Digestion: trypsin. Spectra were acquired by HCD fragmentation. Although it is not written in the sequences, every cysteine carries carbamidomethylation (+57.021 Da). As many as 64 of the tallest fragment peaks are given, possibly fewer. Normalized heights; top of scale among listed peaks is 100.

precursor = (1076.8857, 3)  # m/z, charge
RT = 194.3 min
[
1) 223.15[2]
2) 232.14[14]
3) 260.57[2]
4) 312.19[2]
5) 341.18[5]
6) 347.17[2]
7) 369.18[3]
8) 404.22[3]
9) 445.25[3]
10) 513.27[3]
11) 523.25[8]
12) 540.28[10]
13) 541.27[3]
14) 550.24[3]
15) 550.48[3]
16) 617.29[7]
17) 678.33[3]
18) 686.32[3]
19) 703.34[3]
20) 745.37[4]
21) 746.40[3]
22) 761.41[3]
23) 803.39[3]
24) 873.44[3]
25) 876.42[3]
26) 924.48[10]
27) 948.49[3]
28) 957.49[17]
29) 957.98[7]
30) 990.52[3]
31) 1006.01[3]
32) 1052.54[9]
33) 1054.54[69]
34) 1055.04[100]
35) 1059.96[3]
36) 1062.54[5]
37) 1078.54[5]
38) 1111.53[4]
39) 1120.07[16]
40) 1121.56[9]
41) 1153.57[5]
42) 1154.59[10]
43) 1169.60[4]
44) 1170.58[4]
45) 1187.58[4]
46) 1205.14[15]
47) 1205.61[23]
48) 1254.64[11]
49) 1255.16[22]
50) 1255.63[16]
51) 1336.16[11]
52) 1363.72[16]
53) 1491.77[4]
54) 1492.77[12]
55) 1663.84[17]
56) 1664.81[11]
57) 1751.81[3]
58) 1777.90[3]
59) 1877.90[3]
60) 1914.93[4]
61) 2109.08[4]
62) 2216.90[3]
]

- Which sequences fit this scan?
  [Carbamyl]-ESGLKYVAVMPPHIGDQPLTGAYTVTLDGR
ID confidence: 98%
Competing matches: nothing close

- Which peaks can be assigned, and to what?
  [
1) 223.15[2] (unknown)
2) 232.14[14] (y2)
3) 260.57[2] (unknown)
4) 312.19[2] (int PLT)
5) 341.18[5] (unknown)
6) 347.17[2] (y3)
7) 369.18[3] (unknown)
8) 404.22[3] (unknown)
9) 445.25[3] (int PPHI)
10) 513.27[3] (unknown)
11) 523.25[8] (unknown)
12) 540.28[10] (b5-H2O)
13) 541.27[3] (b5-NH3)
14) 550.24[3] (unknown)
15) 550.48[3] (unknown)
16) 617.29[7] (unknown)
17) 678.33[3] (unknown)
18) 686.32[3] (unknown)
19) 703.34[3] (b6-H2O)
20) 745.37[4] (unknown)
21) 746.40[3] (y14++)
22) 761.41[3] (y7)
23) 803.39[3] (b7-NH3)
24) 873.44[3] (b8-H2O)
25) 876.42[3] (unknown)
26) 924.48[10] (y8)
27) 948.49[3] (y18-H2O++)
28) 957.49[17] (y18++)
29) 957.98[7] (unknown)
30) 990.52[3] (b9)
31) 1006.01[3] (y19++)
32) 1052.54[9] (y10)
33) 1054.54[69] (y20++)
34) 1055.04[100] (y20++ 13C)
35) 1059.96[3] (unknown)
36) 1062.54[5] (unknown)
37) 1078.54[5] (unknown)
38) 1111.53[4] (y21-NH3++)
39) 1120.07[16] (y21++)
40) 1121.56[9] (b10)
41) 1153.57[5] (y11)
42) 1154.59[10] (unknown)
43) 1169.60[4] (y22++)
44) 1170.58[4] (unknown)
45) 1187.58[4] (unknown)
46) 1205.14[15] (y23++)
47) 1205.61[23] (unknown)
48) 1254.64[11] (y24++)
49) 1255.16[22] (unknown)
50) 1255.63[16] (unknown)
51) 1336.16[11] (y25++)
52) 1363.72[16] (y13)
53) 1491.77[4] (y14)
54) 1492.77[12] (unknown)
55) 1663.84[17] (y16)
56) 1664.81[11] (unknown)
57) 1751.81[3] (unknown)
58) 1777.90[3] (unknown)
59) 1877.90[3] (unknown)
60) 1914.93[4] (unknown)
61) 2109.08[4] (unknown)
62) 2216.90[3] (unknown)
]

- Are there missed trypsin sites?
  Missed sites: 1, after K5.

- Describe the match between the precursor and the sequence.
  theoretical_mz=1076.8834; error=+2.1 ppm.

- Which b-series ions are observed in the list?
  b9 and b10.